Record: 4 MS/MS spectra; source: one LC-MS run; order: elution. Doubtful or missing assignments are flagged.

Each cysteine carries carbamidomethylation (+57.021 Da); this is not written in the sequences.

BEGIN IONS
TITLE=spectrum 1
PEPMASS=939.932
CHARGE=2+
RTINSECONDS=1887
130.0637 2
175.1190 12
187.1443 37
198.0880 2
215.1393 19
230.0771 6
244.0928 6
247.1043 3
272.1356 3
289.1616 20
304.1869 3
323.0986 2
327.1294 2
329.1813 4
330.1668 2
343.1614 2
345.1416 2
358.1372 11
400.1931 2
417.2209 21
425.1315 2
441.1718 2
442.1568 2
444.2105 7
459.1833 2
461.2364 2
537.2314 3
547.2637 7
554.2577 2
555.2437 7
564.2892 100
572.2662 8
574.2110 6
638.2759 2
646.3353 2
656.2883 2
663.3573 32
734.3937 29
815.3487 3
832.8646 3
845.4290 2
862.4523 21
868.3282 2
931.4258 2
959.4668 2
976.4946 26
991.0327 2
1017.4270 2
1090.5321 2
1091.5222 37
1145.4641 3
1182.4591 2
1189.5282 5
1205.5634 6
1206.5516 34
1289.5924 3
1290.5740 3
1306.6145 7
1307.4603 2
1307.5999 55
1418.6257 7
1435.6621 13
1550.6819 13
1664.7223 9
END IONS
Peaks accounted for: y1 = 175.1190, y2 = 289.1616, y3 = 417.2209, y4 = 564.2892, y5 = 663.3573, y6 = 734.3937, y7 = 862.4523, y8 = 976.4946, y9 = 1091.5222, y10 = 1206.5516, y11 = 1307.5999, y12 = 1435.6621, y13 = 1550.6819, y14 = 1664.7223, y14^2 = 832.8646, b2 = 215.1393, b3 = 329.1813, b4 = 444.2105, b5 = 572.2662, b10 = 1145.4641, y2-17 = 272.1356, y3-17 = 400.1931, y4-17 = 547.2637, y5-17 = 646.3353, y7-17 = 845.4290, y8-17 = 959.4668, y10-17 = 1189.5282, y11-18 = 1289.5924, y11-17 = 1290.5740, y12-17 = 1418.6257, b5-18 = 554.2577, b5-17 = 555.2437, b6-17 = 656.2883, a2 = 187.1443, parent-17^2 = 931.4258, NN[Deamidated] internal = 230.0771, N[Deamidated]Q internal = 244.0928, N[Deamidated]QT-18 internal = 327.1294, LNN[Deamidated] internal = 343.1614, N[Deamidated]QT internal = 345.1416, NN[Deamidated]Q internal = 358.1372, NN[Deamidated]QT internal = 459.1833
Proposed peptide: TLNN[Deamidated]QTDN[Deamidated]NQAVFQNR - 0.90; TLN[Deamidated]NQTDN[Deamidated]NQAVFQNR - 0.05
Modified residues: deamidation on N4 and deamidation on N8
Calculated mass: 1877.8504 Da
Matched intensity: 91%
Residues whose order the peaks leave open: T1-L2

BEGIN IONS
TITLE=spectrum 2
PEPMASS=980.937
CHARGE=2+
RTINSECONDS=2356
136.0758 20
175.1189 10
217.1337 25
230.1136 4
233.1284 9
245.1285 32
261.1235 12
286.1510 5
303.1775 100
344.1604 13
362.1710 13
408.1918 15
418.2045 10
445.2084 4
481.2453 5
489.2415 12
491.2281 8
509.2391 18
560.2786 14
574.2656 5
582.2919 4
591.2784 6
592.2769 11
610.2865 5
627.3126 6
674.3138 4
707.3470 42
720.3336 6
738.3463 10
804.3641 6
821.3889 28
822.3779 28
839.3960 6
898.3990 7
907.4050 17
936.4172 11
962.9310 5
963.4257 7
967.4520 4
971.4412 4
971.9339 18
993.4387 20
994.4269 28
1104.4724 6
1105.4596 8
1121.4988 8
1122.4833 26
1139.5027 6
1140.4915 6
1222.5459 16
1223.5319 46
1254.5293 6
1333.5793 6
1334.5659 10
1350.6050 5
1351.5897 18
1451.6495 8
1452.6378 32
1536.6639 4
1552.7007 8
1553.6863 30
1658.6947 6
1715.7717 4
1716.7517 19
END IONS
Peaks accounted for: y1 = 175.1189, y2 = 303.1775, y3 = 418.2045, y4 = 489.2415, y5 = 560.2786, y6 = 707.3470, y7 = 822.3779, y9 = 994.4269, y10 = 1122.4833, y11 = 1223.5319, y12 = 1351.5897, y13 = 1452.6378, y14 = 1553.6863, y15 = 1716.7517, y16^2 = 907.4050, b2 = 245.1285, b3 = 408.1918, b4 = 509.2391, b5 = 610.2865, b6 = 738.3463, b7 = 839.3960, b8 = 967.4520, b10 = 1139.5027, b11 = 1254.5293, b15 = 1658.6947, y2-17 = 286.1510, y7-18 = 804.3641, y10-18 = 1104.4724, y10-17 = 1105.4596, y12-18 = 1333.5793, y12-17 = 1334.5659, y14-17 = 1536.6639, y16-18^2 = 898.3990, b4-18 = 491.2281, b5-18 = 592.2769, b6-18 = 720.3336, b7-18 = 821.3889, b10-18 = 1121.4988, a2 = 217.1337, a4 = 481.2453, a5 = 582.2919, parent-18^2 = 971.9339, TQ internal = 230.1136, PY-28 internal = 233.1284, PY internal = 261.1235, PYT-18 internal = 344.1604, PYT internal = 362.1710, PYTTQ internal = 591.2784, Imm-Y = 136.0758
Proposed peptide: FPYTTQTQGN[Deamidated]N[Deamidated]FAADQR - 0.80; FPYTTQTQ[Deamidated]GNN[Deamidated]FAADQR - 0.10; FPYTTQTQ[Deamidated]GN[Deamidated]NFAADQR - 0.05

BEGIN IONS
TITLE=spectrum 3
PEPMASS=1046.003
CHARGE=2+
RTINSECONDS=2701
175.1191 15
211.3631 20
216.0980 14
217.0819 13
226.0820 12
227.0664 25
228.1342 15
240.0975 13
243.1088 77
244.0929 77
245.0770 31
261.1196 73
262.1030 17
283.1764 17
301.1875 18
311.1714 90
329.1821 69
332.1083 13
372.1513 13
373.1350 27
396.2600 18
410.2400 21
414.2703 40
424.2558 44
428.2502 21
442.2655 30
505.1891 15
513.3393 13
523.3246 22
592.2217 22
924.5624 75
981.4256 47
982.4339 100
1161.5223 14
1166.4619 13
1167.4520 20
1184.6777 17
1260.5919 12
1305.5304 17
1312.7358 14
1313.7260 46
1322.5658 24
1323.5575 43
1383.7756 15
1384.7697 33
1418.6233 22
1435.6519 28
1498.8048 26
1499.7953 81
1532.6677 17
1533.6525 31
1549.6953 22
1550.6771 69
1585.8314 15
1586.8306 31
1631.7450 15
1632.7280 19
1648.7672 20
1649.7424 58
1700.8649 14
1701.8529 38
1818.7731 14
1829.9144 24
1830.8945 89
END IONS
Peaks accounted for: y2 = 261.1196, y4 = 505.1891, y5 = 592.2217, y10 = 1167.4520, y11 = 1323.5575, y13 = 1550.6771, y14 = 1649.7424, b3 = 228.1342, b4 = 329.1821, b5 = 442.2655, b9 = 924.5624, b11 = 1184.6777, b12 = 1313.7260, b13 = 1384.7697, b14 = 1499.7953, b15 = 1586.8306, b16 = 1701.8529, b17 = 1830.8945, y2-18 = 243.1088, y2-17 = 244.0929, y3-18 = 372.1513, y3-17 = 373.1350, y11-18 = 1305.5304, y12-18 = 1418.6233, y13-18 = 1532.6677, y13-17 = 1533.6525, y14-18 = 1631.7450, y14-17 = 1632.7280, b4-18 = 311.1714, b5-18 = 424.2558, b6-18 = 523.3246, a4 = 301.1875, a5 = 414.2703, GGT internal = 216.0980, N[Deamidated]E-28 internal = 217.0819, N[Deamidated]E-18 internal = 227.0664, N[Deamidated]E internal = 245.0770, SN[Deamidated]E internal = 332.1083, TIVN internal = 428.2502
Proposed peptide: LGGTIVNIRPYQ[Deamidated]ADSN[Deamidated]EQN - 0.90
Modified residues: deamidation on Q12 and deamidation on N16
Calculated mass: 2089.9916 Da
Matched intensity: 73%
Residues whose order the peaks leave open: L1-G3, N7-I8, P10-Y11, Q18-N19

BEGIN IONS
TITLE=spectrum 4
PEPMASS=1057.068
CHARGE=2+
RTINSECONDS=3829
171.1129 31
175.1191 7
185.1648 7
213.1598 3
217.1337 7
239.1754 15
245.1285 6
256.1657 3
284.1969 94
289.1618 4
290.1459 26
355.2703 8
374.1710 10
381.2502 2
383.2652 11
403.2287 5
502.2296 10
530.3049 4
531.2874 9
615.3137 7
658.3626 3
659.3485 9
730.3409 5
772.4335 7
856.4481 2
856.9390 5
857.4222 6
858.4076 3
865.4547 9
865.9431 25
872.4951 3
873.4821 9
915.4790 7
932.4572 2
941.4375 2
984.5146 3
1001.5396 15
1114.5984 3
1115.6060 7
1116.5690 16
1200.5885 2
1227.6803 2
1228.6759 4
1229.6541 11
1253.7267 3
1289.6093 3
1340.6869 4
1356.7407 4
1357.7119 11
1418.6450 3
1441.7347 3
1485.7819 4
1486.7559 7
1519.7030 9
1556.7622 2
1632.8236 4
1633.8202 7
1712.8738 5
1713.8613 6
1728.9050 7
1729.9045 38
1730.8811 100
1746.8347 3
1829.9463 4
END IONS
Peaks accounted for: y1 = 175.1191, y2 = 290.1459, y3 = 403.2287, y4 = 531.2874, y5 = 659.3485, y6 = 772.4335, y7 = 873.4821, y8 = 1001.5396, y9 = 1116.5690, y10 = 1229.6541, y11 = 1357.7119, y12 = 1486.7559, y13 = 1633.8202, y14 = 1730.8811, y14^2 = 865.9431, y15 = 1829.9463, y15^2 = 915.4790, b2 = 171.1129, b3 = 284.1969, b4 = 383.2652, y7-17 = 856.4481, y8-17 = 984.5146, y11-17 = 1340.6869, y14-18 = 1712.8738, y14-17 = 1713.8613, y14-18^2 = 856.9390, y14-17^2 = 857.4222, a4 = 355.2703, VI-28 internal = 185.1648, VI internal = 213.1598, PF-28 internal = 217.1337, PF internal = 245.1285, PFE internal = 374.1710, PFEQ internal = 502.2296, PFEQL internal = 615.3137, PFEQLN[Deamidated] internal = 730.3409
Proposed peptide: AVIVPFEQLN[Deamidated]QTLQQIN[Deamidated]R - 0.98
Modified residues: deamidation on N10 and deamidation on N17
Calculated mass: 2112.1215 Da
Matched intensity: 77%
Residues whose order the peaks leave open: A1-V2

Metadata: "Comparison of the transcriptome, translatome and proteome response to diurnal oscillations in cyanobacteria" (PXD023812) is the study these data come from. Sample from Synechocystis sp. PCC 6803 substr. GT-I. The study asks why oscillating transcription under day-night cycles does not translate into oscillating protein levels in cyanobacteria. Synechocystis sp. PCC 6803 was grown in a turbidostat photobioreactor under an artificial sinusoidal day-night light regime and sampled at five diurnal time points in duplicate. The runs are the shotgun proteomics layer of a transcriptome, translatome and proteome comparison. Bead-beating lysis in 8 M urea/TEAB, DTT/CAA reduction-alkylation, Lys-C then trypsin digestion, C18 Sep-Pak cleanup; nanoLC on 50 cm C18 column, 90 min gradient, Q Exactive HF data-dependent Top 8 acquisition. Experimental condition: strain: PCC 6803 substrain GT-I; material: cells; medium: BG-11; setting: turbidostat photobioreactor, artificial day-night light regime, 7% CO2. Protease used: trypsin. The spectra come from Q Exactive HF, and fragmentation was by HCD.